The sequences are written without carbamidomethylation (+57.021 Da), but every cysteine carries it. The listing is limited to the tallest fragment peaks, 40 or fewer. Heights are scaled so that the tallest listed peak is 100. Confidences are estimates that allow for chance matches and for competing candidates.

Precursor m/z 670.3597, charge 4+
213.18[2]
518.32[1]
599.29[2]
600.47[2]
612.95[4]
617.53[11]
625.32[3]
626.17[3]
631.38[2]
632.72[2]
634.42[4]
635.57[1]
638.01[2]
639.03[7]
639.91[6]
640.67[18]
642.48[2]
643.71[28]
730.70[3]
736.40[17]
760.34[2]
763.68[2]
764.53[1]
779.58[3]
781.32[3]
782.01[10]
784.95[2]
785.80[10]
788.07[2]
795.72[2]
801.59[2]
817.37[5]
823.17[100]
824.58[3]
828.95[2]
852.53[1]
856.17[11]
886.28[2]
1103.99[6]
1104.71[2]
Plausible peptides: {"IVLM[+15.9949]PVHTDADIDKIQLEIQAGSR": "98%"}
Calculated monoisotopic mass: 2677.4109 Da | Precursor error: -0.5 ppm
Identified fragments: 823.17: y22(3+), 640.67: b17(3+), 736.40: y13(2+) or y20(3+), 856.17: y23(3+), 1103.99: y20(2+), 625.32: y17(3+), 631.38: y6, 760.34: y7

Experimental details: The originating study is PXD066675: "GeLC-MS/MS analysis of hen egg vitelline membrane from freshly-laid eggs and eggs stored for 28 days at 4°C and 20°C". Sample species: Gallus gallus. The sample: strain: Lohmann Tradition laying hens; material: egg vitelline membrane; time: 28 days storage; treatment: storage at 4 °C. Enzyme: trypsin. These spectra were measured on LTQ Orbitrap Velos. Fragment tolerance: 0.5 m/z.